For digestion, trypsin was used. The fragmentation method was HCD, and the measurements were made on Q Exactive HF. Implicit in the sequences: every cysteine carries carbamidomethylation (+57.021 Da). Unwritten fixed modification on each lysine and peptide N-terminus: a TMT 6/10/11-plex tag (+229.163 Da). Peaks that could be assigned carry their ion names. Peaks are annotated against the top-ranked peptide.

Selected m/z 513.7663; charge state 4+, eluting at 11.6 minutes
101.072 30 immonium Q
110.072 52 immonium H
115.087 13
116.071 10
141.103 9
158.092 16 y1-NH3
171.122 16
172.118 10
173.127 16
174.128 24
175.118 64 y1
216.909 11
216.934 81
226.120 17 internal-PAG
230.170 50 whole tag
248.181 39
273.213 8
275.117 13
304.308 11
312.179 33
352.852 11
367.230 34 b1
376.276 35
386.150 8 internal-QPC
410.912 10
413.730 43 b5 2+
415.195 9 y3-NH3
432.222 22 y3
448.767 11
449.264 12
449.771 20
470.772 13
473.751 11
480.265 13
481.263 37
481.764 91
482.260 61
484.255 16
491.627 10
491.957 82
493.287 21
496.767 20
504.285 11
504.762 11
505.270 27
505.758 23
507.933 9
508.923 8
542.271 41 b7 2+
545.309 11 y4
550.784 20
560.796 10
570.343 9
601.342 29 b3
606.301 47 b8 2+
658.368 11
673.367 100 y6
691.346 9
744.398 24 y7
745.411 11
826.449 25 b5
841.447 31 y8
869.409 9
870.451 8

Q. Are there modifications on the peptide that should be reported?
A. No, nothing to report.

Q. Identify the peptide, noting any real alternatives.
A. HPHPQPCQPAGAIQER
P(correct): 99%